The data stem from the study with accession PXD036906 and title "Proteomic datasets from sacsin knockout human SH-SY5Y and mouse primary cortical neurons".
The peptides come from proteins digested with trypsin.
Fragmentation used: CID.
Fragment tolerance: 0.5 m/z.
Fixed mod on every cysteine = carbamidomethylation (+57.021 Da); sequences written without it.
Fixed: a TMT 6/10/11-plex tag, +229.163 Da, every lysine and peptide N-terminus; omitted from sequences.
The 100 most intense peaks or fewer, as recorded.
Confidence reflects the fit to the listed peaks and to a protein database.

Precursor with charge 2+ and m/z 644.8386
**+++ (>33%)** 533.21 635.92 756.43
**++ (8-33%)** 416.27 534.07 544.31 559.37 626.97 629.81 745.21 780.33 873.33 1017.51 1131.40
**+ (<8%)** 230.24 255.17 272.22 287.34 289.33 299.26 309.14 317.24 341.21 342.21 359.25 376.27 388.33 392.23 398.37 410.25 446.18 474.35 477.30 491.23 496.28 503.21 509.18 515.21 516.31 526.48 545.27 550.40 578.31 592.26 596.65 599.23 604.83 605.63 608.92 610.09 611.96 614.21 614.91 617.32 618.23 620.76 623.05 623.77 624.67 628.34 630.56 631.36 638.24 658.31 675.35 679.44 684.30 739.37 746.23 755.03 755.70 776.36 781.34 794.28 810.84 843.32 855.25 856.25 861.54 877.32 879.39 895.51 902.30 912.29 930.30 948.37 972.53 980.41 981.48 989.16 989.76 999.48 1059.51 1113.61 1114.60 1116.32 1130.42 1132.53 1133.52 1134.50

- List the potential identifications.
    SVQPDSSSPR (99%)

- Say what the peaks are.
  - 756.43: b5
- 533.21: y5
- 635.92: p-H2O 2+
- 544.31: b3
- 745.21: y7
- 1017.51: b8
- 416.27: b2
- 534.07: y5 isotope
- 873.33: y8
- 972.53: y9
- 317.24: b1
- 255.17: y2-NH3
- 999.48: b8-H2O
- 843.32: b6
- 388.33: a2
- 272.22: y2
- 515.21: y5-H2O
- 545.27: b3 isotope
- 746.23: y7 isotope

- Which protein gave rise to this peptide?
  Pecanex-like protein 1 (Pcnx1, Q9QYC1), residues 1054 to 1063.

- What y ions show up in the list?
  y2, y5, y7, y8 and y9.

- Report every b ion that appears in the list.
  b1, b2, b3, b5, b6 and b8.